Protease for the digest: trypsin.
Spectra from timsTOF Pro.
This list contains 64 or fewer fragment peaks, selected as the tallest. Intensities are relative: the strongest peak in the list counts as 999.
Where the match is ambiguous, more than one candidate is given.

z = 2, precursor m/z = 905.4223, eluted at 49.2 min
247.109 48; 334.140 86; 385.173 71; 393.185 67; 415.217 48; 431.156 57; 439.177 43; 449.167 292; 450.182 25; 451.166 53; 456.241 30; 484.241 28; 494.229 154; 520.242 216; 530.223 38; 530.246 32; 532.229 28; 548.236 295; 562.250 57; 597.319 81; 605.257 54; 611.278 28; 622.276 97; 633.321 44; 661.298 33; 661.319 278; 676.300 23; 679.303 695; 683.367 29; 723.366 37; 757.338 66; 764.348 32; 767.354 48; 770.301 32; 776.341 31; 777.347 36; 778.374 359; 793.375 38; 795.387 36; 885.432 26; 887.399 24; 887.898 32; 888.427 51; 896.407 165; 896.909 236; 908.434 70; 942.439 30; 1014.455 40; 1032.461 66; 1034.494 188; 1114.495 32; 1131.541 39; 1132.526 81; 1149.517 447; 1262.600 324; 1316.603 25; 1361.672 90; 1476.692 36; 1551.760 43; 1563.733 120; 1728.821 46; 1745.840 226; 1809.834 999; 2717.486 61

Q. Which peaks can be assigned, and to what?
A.
393.185 y3 +DMK
494.229 y4 +T
622.276 y5 +Q
679.303 y6 +G
778.374 y7 +V
1034.494 y9 +QQ
1149.517 y10 +D
1262.600 y11 +L
1361.672 y12 +V
1476.692 y13 +D
1563.733 y14 +S
247.109 b2 +M[Oxidation]V
334.140 b3 +S
449.167 b4 +D
548.236 b5 +V
661.319 b6 +L
776.341 b7 +D
1032.461 b9 +QQ
1131.541 b10 +V
1316.603 b12 +GQ
605.257 y5-NH3
661.298 y6-H2O
888.427 y8-H2O
385.173 b4-CH4SO
431.156 b4-H2O
484.241 b5-CH4SO
530.223 b5-H2O
597.319 b6-CH4SO
1014.455 b9-H2O
1114.495 b10-NH3
520.242 a5
633.321 a6
896.407 precursor-H2O²⁺
896.909 precursor-NH3²⁺
1809.834 precursor
415.217 int(SDVL)
456.241 int(VLDQ)

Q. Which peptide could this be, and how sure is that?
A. {"M[Oxidation]VSDVLDQQVGQTDMK": "firm, 99%"}

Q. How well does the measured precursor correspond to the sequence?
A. Since the calculated m/z is 905.4215, the error works out to +0.9 ppm.

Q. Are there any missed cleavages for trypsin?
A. There are none.

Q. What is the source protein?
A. Vitellogenin domain-containing protein (A0A8C7PGS0, Oncorhynchus mykiss), residues 1158 to 1173 (shared; other genes: 7).